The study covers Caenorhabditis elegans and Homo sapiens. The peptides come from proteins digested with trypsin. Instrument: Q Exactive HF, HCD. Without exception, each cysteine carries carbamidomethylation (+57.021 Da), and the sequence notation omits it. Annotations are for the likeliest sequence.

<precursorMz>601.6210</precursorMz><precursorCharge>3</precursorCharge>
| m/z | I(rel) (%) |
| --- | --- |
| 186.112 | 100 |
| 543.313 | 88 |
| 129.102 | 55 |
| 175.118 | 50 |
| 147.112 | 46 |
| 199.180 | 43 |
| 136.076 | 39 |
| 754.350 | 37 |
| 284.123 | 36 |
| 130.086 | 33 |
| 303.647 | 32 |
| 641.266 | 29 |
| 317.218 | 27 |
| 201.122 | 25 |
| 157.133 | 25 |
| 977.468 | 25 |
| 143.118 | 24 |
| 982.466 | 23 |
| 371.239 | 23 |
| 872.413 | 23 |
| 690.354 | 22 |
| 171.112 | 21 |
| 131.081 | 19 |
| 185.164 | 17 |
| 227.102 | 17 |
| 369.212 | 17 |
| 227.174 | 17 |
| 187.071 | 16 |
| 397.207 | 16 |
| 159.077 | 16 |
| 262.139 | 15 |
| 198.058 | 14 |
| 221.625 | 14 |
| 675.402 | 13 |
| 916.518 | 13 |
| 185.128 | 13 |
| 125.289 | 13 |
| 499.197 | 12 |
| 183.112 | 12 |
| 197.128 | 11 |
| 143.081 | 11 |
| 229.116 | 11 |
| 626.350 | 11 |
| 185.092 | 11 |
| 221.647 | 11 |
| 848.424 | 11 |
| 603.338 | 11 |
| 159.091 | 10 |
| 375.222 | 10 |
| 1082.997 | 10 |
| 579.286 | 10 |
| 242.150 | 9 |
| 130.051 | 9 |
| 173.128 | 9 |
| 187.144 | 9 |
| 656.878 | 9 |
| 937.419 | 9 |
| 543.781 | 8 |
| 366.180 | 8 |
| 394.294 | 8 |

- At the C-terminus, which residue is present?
  K (lysine).

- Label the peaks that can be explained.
  y1-H2O at 129.102, y1-NH3 at 130.086, b2 at 143.081, y1 at 147.112, b3 at 242.150, internal PEG at 284.123, y3 at 317.218, internal PEGI at 397.207, internal VM[Oxidation]HD at 499.197, y5 at 543.313, y6-CH4SO at 626.350, b6 at 641.266, y6 at 690.354, b7 at 754.350, y8-CH4SO at 872.413, b9 at 982.466

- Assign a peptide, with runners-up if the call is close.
  - AAVM[Oxidation]HDILDMM[Oxidation]PEGIK [fairly confident, 85%]
- AAVM[Oxidation]HDILDM[Oxidation]MPEGIK [doubtful, 10%]
These differ only in where the modification sits.